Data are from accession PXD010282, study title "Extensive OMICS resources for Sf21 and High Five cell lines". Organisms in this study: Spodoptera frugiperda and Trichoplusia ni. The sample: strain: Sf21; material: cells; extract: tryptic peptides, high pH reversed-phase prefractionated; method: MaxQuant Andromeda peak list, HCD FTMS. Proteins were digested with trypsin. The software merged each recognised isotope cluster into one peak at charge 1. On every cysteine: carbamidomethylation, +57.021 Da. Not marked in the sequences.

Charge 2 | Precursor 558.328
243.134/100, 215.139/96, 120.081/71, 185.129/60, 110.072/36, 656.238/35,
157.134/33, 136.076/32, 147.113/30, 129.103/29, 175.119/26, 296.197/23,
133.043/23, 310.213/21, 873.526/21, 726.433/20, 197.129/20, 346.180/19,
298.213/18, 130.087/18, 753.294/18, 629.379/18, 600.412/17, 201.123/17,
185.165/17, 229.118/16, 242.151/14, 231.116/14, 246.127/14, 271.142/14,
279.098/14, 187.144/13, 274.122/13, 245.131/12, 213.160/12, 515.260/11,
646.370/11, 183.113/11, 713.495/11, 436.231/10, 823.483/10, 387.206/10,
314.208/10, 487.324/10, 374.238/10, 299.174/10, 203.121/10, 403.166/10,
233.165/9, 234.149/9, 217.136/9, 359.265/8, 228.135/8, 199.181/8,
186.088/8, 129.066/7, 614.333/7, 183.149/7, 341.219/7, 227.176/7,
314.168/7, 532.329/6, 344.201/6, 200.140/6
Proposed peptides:
#1 LECLLQVLK, 0.99
Chemical formula: C50H90N12O14S; Bond coverage: 6 of 8; Residues whose order the peaks leave open: L1-E2, V7-L8
Peak assignments: y1-H2O (129.10), y1-NH3 (130.09), imm(C(cam)) (133.04), y1 (147.11), a2 (215.14), b2 (243.13), int. LQV (341.22), y3 (359.27), int. CLL (387.21), b3 (403.17), y4 (487.32), y5 (600.41), y6 (713.50), y7 (873.53)